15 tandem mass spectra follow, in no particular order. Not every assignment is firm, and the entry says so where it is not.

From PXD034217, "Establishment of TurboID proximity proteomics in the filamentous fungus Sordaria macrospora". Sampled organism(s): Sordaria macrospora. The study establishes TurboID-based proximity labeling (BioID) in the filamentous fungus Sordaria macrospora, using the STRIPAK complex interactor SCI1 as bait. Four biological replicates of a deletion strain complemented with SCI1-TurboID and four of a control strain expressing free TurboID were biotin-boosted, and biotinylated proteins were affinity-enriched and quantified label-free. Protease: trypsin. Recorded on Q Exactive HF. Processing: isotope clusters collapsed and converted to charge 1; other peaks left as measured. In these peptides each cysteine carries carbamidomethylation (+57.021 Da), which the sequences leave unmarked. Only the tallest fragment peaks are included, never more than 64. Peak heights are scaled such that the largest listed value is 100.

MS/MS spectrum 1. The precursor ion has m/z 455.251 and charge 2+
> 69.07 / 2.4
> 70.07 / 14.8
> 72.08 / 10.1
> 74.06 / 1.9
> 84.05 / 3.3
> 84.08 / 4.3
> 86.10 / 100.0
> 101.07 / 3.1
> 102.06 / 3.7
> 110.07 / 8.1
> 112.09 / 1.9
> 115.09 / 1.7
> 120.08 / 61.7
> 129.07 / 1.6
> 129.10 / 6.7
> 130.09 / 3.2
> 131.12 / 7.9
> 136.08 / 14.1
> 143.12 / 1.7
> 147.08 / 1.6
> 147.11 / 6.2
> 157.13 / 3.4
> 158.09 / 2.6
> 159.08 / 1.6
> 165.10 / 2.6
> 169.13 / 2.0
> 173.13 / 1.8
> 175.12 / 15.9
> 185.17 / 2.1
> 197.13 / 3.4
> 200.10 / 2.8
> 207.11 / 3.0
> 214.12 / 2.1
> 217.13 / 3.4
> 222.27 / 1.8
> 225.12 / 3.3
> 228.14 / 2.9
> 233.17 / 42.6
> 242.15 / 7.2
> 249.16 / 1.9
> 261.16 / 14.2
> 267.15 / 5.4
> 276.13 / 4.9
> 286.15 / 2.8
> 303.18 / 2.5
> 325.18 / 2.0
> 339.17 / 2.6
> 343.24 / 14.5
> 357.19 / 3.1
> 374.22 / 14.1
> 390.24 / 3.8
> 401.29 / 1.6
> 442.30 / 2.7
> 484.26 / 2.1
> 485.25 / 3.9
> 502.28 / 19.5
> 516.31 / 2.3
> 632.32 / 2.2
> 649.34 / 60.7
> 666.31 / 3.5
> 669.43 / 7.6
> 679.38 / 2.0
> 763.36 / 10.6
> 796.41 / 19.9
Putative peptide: LFVCRSK
Certainty: 30%
Identified fragments:
immonium V 72.08
immonium K-NH3 84.08
immonium L/I 86.10
immonium R-NH3 112.09
immonium F 120.08
y1-H2O 129.10
y1-NH3 130.09
y1 147.11
a2 233.17
b2 261.16
y5²⁺ 325.18
y3 390.24
y5-NH3 632.32
y5 649.34
y6 796.41

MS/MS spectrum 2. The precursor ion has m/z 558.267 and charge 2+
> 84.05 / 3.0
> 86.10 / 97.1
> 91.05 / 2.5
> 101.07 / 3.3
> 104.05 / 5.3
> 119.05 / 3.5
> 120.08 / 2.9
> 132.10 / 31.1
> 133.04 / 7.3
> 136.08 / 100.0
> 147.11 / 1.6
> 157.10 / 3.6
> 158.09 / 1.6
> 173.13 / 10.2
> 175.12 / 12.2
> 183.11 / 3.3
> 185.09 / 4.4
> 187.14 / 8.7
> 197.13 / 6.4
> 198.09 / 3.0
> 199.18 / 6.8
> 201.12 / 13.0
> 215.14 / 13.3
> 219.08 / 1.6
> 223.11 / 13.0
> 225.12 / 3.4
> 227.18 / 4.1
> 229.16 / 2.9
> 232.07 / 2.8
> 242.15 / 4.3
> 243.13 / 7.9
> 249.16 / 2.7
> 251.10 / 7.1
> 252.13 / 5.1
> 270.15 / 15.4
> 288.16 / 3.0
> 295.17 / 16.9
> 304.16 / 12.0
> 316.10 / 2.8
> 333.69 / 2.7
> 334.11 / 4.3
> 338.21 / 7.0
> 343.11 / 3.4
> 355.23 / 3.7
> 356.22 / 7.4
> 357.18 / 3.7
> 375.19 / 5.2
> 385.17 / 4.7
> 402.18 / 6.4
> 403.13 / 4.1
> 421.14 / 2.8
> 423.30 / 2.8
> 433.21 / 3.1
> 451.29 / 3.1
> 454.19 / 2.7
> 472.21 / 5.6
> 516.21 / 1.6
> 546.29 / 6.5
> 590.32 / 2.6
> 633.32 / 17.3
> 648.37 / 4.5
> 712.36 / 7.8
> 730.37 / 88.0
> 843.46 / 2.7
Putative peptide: not identified

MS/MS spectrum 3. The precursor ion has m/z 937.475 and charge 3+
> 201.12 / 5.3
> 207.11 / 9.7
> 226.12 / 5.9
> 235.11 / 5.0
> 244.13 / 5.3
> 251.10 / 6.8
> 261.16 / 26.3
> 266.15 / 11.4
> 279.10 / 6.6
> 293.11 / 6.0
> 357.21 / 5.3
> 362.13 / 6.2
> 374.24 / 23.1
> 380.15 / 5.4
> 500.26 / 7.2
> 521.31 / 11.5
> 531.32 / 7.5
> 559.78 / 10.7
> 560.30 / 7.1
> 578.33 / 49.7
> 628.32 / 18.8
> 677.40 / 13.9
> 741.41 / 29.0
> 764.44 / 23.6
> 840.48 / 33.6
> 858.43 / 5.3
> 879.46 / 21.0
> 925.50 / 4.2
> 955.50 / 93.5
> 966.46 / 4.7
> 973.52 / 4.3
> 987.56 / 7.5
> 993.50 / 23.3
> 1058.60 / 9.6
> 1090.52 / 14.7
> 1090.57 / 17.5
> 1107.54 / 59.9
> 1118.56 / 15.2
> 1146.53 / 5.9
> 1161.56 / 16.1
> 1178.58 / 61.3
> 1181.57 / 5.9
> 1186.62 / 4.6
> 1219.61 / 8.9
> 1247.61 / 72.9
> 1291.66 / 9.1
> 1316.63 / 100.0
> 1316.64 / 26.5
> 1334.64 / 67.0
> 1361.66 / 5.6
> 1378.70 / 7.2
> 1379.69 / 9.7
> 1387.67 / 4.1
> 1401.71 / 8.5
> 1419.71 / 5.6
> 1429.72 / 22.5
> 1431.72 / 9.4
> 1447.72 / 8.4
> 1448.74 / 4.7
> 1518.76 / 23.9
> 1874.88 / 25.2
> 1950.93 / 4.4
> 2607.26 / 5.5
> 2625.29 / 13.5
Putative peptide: unidentified

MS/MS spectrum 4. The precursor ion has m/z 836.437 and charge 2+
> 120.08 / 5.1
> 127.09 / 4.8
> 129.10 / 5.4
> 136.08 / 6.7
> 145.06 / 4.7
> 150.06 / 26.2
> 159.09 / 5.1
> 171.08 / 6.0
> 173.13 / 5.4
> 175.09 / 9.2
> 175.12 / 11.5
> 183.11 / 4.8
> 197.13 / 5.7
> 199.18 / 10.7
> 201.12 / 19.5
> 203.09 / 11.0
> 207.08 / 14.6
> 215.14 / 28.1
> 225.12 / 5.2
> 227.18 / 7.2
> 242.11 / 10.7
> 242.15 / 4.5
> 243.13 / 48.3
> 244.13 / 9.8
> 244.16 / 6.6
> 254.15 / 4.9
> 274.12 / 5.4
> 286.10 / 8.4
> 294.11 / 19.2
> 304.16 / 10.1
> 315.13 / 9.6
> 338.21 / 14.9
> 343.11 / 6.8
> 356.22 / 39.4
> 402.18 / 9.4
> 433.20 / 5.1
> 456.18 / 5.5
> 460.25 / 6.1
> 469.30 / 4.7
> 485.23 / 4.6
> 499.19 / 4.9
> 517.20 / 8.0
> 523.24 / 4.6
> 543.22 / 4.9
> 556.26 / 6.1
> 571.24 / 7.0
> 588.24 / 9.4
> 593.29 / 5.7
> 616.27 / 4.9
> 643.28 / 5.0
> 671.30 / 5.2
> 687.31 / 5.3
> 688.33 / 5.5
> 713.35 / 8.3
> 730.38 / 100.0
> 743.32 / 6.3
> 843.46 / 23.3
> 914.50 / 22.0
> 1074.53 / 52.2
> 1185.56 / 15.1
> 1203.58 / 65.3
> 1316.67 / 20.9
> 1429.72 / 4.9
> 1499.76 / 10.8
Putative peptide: no confident match

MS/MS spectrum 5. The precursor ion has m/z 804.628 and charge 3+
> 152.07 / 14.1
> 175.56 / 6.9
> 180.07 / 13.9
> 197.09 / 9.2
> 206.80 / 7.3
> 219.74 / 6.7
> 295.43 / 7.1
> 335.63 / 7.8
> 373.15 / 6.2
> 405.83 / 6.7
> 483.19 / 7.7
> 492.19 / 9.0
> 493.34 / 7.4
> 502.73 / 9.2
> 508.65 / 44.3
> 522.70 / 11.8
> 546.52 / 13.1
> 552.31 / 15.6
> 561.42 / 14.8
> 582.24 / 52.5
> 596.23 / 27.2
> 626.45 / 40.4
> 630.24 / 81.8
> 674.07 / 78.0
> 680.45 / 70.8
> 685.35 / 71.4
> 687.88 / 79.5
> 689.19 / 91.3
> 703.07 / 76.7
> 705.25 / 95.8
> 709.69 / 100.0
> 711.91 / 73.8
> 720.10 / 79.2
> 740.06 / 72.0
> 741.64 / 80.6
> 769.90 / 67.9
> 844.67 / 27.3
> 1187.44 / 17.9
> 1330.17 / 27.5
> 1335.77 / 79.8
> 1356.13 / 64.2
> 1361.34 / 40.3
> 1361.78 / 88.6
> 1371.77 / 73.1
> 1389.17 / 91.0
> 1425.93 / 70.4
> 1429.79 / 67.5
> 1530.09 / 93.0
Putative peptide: no peptide assigned

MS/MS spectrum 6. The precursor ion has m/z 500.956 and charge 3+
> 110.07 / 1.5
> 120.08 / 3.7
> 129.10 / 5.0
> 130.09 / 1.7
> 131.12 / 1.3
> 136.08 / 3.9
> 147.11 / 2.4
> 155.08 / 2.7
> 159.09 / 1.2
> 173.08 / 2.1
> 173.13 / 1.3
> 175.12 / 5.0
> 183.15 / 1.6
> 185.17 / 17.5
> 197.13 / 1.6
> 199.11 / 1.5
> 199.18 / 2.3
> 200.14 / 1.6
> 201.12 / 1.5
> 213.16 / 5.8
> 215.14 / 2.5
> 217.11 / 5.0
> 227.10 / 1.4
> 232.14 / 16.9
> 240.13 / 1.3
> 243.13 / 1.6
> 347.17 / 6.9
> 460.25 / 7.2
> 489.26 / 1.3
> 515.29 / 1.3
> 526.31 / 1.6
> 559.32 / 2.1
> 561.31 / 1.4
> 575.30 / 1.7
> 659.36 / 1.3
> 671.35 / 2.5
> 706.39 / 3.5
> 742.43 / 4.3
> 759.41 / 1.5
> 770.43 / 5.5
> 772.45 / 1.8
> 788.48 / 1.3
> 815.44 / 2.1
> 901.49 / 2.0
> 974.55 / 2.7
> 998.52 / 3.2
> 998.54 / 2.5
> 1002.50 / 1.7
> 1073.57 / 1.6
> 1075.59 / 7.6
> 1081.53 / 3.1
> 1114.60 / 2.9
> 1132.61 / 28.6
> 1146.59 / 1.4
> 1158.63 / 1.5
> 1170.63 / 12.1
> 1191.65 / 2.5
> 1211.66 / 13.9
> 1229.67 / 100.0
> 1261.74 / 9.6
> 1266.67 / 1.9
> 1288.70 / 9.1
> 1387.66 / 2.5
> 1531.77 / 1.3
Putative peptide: unassigned

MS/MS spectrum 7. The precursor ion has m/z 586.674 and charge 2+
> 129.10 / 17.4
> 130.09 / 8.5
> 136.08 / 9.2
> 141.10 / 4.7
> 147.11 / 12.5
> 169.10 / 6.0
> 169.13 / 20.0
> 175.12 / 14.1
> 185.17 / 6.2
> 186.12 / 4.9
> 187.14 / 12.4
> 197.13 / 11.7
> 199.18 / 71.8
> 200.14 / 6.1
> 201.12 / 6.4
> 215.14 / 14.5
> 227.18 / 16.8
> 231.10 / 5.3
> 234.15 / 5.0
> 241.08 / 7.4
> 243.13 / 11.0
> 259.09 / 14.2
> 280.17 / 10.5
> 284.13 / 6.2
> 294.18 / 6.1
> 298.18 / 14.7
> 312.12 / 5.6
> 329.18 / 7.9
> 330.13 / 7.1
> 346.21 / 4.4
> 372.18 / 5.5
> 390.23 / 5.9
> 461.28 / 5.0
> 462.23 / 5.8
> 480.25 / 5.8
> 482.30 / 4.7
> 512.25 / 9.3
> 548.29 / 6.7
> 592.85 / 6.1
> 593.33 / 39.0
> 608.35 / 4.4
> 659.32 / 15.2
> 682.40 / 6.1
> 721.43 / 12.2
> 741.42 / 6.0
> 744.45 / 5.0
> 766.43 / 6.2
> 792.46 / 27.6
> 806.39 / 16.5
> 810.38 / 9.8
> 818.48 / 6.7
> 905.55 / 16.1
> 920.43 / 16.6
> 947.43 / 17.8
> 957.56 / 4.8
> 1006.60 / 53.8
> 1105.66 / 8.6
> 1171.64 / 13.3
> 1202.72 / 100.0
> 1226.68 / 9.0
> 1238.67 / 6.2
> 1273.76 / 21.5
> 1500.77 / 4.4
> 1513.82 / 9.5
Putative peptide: unknown

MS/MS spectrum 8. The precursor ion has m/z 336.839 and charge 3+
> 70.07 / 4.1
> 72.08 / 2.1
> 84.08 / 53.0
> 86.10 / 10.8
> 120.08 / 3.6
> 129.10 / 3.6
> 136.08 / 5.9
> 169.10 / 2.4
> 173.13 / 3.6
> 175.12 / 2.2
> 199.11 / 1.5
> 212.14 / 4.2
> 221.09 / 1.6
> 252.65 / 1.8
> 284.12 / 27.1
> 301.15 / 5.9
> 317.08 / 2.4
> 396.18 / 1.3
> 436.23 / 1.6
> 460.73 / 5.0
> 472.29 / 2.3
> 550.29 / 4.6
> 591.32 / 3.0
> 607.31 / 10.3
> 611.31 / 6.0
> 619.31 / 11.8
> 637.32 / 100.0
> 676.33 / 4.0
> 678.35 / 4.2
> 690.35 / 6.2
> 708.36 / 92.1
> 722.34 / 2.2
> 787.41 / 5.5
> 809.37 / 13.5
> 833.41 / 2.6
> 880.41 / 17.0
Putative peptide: not identified

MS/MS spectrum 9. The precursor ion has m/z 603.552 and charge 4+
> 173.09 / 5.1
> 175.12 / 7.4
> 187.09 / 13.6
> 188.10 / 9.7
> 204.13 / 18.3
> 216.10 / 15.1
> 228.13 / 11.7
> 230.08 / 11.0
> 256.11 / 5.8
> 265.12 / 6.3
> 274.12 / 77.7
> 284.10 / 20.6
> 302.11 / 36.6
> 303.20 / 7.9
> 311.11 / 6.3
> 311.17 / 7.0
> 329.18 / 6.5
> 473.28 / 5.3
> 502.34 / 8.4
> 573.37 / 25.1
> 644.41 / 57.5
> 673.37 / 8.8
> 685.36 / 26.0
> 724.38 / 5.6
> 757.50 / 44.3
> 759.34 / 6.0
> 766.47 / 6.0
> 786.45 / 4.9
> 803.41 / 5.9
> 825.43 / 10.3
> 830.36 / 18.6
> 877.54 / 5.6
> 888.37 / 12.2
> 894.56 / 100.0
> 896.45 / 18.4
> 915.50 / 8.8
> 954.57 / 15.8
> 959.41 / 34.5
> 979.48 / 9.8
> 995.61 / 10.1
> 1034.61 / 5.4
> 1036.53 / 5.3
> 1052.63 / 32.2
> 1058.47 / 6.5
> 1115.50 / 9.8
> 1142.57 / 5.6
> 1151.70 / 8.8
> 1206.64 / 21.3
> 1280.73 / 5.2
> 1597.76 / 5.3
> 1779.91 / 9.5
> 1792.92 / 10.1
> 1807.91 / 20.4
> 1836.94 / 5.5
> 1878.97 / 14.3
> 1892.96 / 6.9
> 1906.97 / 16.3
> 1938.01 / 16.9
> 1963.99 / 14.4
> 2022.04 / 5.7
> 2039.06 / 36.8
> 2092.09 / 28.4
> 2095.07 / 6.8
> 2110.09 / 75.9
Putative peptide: DWATGDRDVDEVGTPQRPIVGK
Certainty: 90%
Identified fragments:
internal AT 173.09
y2 204.13
a2 274.12
b2-H2O 284.10
b2 302.11
y3 303.20
b14²⁺ 759.34
y8 894.56
y9 995.61
y10-H2O 1034.61
y10 1052.63
y11 1151.70
y12 1280.73
y18 1938.01
y19-NH3 2022.04
y19 2039.06
y20-H2O 2092.09
y20 2110.09

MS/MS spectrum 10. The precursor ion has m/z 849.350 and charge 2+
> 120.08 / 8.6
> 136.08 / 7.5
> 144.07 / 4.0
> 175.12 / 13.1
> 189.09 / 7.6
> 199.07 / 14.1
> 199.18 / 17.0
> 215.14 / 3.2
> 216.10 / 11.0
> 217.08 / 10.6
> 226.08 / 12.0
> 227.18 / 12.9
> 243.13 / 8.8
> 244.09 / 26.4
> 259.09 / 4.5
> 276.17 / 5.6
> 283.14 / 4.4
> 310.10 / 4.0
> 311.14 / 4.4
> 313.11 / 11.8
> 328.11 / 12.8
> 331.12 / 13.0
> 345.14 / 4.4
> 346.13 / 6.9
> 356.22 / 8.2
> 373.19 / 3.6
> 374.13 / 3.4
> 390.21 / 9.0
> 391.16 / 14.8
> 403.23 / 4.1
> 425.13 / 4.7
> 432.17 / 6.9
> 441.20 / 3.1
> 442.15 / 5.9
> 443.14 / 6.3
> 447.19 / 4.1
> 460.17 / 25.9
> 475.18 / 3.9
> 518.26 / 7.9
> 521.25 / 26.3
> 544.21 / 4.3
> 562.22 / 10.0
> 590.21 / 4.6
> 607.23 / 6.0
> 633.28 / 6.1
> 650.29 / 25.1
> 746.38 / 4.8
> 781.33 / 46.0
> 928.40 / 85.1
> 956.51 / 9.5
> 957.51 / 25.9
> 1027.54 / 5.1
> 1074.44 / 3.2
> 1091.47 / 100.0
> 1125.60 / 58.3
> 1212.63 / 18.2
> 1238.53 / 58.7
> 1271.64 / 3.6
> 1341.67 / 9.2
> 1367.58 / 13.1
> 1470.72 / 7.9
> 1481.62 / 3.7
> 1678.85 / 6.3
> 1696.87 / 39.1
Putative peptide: DTNEFYFMEMNTR
Certainty: 99%
Identified fragments:
immonium F 120.08
immonium Y 136.08
y1 175.12
a2 189.09
b2-H2O 199.07
internal TN 216.10
b2 217.08
internal NE-H2O 226.08
internal NE 244.09
y2 276.17
internal FY-CO 283.14
internal FY 311.14
b3-H2O 313.11
b3 331.12
internal TNE 345.14
y3-NH3 373.19
y3 390.21
internal NEF 391.16
a4 432.17
b4-H2O 442.15
b4-NH3 443.14
b4 460.17
y4 521.25
b5-NH3 590.21
b5 607.23
y5 650.29
y6 781.33
y7 928.40
y8-NH3 1074.44
y8 1091.47
y9 1238.53
y10 1367.58
y11 1481.62

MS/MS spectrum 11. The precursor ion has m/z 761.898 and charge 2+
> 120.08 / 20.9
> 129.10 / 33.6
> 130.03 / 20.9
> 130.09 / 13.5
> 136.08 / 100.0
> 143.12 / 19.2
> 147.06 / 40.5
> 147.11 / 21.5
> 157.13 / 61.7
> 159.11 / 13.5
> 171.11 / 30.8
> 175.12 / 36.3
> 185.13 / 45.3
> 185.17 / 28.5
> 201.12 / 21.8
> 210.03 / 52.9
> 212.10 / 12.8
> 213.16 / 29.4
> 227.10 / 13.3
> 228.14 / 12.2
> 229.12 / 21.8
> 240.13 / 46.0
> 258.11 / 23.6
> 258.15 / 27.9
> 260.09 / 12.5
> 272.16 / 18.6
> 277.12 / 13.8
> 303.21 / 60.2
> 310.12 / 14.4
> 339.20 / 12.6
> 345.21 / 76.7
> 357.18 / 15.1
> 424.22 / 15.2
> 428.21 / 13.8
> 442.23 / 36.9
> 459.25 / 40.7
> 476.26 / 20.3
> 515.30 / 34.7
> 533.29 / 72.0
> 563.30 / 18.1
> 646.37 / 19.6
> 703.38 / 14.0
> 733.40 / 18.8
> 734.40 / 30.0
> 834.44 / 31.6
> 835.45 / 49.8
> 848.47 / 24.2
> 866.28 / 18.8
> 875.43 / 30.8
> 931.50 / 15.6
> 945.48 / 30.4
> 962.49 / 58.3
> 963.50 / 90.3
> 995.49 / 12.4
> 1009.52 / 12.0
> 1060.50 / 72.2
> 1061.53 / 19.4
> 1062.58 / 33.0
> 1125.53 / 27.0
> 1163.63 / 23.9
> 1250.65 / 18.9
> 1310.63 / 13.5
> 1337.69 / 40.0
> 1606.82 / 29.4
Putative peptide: IVEWM(+15.99)SFVPDKR
Certainty: 90%
Identified fragments:
immonium F 120.08
y1 175.12
a2 185.17
b2 213.16
y2 303.21
y4 515.30
y7 848.47
y8-CH4SO 931.50
y10 1310.63

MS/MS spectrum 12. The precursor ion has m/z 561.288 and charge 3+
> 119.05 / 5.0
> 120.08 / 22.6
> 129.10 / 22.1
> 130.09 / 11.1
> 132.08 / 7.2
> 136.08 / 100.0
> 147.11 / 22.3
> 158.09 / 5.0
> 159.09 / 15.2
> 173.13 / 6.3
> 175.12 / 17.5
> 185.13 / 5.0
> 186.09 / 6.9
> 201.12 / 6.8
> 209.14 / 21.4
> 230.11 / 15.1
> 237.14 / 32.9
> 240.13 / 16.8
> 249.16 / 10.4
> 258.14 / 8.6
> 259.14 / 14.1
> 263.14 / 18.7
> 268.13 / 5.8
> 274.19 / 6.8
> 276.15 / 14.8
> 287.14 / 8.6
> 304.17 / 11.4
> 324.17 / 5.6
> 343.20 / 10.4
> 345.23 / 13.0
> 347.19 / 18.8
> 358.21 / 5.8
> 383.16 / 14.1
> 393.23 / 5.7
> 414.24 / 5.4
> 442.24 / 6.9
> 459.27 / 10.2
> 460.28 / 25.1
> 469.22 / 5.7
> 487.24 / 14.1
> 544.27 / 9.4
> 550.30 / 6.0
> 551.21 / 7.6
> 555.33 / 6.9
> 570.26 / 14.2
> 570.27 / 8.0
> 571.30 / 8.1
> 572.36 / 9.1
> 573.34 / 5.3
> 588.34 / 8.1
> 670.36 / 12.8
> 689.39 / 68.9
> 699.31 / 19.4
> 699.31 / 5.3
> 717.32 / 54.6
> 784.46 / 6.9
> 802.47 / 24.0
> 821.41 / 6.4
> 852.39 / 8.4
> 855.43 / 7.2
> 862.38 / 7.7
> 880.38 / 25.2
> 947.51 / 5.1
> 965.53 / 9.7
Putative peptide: HVSYTEYLTQLAEK
Certainty: 99%
Identified fragments:
y1-H2O 129.10
y1-NH3 130.09
immonium Y 136.08
y1 147.11
internal LA 185.13
a2 209.14
internal TQ 230.11
b2 237.14
y2-H2O 258.14
y2 276.15
b3 324.17
internal LTQ 343.20
y3 347.19
y7-NH3²⁺ 393.23
internal TQLA 414.24
y4 460.28
b4-H2O 469.22
b4 487.24
b5-H2O 570.27
y5 588.34
y6 689.39
b6-H2O 699.31
b6 717.32
y7-H2O 784.46
y7 802.47
a7 852.39
b7-H2O 862.38
b7 880.38
y8-H2O 947.51
y8 965.53

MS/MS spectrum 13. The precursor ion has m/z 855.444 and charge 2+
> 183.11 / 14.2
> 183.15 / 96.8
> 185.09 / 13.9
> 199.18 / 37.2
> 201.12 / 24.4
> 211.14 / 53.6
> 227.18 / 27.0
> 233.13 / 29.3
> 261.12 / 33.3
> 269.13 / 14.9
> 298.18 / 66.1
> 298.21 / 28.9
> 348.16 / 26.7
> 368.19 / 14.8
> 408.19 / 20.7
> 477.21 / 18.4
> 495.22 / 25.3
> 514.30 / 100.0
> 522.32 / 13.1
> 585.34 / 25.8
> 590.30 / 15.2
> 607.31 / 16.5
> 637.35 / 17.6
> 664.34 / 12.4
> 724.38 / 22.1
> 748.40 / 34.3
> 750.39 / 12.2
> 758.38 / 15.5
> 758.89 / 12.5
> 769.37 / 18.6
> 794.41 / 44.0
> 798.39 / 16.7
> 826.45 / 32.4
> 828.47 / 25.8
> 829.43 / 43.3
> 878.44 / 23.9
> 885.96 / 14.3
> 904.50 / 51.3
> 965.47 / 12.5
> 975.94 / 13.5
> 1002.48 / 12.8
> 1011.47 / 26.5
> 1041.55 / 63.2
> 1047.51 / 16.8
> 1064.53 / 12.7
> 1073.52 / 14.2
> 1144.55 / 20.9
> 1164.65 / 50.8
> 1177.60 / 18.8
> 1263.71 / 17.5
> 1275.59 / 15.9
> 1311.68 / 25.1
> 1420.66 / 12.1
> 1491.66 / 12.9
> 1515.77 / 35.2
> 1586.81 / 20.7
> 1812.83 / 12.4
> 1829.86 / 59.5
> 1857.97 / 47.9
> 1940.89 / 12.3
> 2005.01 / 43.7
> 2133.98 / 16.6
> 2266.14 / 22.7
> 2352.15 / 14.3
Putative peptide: no peptide assigned

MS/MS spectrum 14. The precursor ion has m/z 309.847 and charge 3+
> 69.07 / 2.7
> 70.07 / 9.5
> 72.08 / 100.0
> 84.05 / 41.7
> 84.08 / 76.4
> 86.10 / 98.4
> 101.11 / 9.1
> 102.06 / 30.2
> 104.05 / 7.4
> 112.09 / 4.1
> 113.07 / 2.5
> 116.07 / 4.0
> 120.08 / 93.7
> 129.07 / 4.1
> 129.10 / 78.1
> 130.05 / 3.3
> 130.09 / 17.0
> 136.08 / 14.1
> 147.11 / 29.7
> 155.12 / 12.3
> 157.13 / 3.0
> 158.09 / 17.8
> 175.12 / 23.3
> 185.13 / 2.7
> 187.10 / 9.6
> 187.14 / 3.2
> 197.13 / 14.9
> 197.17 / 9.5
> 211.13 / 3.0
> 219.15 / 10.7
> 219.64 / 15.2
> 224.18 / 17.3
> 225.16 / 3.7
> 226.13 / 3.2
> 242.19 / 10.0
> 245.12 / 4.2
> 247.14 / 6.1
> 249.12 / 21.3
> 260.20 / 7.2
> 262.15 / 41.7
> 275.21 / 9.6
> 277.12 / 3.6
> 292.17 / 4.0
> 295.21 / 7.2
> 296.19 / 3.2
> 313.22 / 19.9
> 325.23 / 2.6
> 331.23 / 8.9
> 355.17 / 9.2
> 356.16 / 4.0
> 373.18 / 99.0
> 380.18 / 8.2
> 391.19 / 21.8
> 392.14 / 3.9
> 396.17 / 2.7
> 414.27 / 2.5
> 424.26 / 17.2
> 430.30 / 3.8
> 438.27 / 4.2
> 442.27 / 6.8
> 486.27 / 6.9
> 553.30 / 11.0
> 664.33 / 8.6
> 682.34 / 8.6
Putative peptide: not identified

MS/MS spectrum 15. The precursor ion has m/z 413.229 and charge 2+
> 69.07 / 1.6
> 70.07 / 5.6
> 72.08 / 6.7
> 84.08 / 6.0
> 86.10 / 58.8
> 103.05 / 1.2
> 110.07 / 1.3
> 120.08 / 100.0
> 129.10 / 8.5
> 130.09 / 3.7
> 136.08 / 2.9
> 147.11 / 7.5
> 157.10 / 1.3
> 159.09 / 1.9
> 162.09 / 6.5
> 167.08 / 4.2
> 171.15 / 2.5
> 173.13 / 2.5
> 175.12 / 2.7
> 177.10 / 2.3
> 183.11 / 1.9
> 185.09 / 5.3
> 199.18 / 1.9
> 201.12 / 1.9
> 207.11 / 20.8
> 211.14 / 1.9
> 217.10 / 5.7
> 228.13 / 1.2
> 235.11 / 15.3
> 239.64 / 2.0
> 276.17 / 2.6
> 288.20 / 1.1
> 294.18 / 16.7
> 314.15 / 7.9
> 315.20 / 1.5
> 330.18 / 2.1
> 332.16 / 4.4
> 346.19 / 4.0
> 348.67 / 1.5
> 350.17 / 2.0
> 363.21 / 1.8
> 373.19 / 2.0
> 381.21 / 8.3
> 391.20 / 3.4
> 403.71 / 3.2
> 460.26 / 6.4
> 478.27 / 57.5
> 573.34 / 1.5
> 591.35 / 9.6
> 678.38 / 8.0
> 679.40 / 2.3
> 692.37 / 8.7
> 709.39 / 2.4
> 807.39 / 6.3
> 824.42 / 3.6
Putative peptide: FSIPSFK
Certainty: 95%
Identified fragments:
immonium P 70.07
immonium K-NH3 84.08
immonium L/I 86.10
immonium F 120.08
y1-H2O 129.10
y1-NH3 130.09
y1 147.11
internal PS-CO 157.10
internal PS-H2O 167.08
internal SI-CO 173.13
internal SI-H2O 183.11
internal PS 185.09
internal SI 201.12
a2 207.11
internal IP 211.14
b2-H2O 217.10
b2 235.11
y4²⁺ 239.64
y2-H2O 276.17
y2 294.18
internal PSF-H2O 314.15
b3-H2O 330.18
internal PSF 332.16
y3-H2O 363.21
y3 381.21
y4-H2O 460.26
y4 478.27
y5-H2O 573.34
y5 591.35
y6 678.38